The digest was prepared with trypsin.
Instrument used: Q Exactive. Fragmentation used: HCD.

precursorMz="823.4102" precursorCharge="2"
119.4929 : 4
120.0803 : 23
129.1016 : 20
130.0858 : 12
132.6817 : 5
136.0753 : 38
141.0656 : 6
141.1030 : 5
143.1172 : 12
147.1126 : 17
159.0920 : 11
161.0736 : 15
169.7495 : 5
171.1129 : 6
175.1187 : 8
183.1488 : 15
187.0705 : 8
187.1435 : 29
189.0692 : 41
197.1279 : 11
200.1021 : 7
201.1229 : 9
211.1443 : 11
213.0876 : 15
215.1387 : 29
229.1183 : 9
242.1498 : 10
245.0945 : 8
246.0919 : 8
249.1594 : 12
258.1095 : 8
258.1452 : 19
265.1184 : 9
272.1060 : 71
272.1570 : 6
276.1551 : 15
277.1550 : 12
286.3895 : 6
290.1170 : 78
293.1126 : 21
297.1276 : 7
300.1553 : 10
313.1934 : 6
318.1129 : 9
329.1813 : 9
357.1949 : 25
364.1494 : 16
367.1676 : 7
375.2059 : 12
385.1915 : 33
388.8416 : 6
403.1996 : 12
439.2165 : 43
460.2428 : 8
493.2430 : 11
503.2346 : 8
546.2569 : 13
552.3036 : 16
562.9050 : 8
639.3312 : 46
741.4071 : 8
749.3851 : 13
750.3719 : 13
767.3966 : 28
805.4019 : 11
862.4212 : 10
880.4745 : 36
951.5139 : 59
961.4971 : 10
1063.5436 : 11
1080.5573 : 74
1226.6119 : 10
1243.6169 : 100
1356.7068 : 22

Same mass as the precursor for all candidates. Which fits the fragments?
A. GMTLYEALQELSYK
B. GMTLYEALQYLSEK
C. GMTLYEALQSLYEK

GMTLYEALQSLYEK, option C. Ion types: b and y; matched: 11 for A, 12 for B and 14 for C.

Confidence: 99%
Fragment annotation: {"y1-H2O": 129.1016, "y1-NH3": 130.0858, "immonium Y": 136.0753, "y1": 147.1126, "a2": 161.0736, "TL-CO internal": 187.1435, "b2": 189.0692, "TL-H2O internal": 197.1279, "SL internal": 201.1229, "TL internal": 215.1387, "LQ internal": 242.1498, "LY-CO internal": 249.1594, "y2-H2O": 258.1452, "YE-CO internal": 265.1184, "b3-H2O": 272.1060, "y2": 276.1551, "LY internal": 277.1550, "b3": 290.1170, "YE internal": 293.1126, "LQS internal": 329.1813, "YEA internal": 364.1494, "a4": 375.2059, "b4-H2O": 385.1915, "b4": 403.1996, "y3": 439.2165, "y4": 552.3036, "y5": 639.3312, "y6-H2O": 749.3851, "y6-NH3": 750.3719, "y6": 767.3966, "y7": 880.4745, "y8": 951.5139, "y9-NH3": 1063.5436, "y9": 1080.5573, "y10": 1243.6169, "y11": 1356.7068}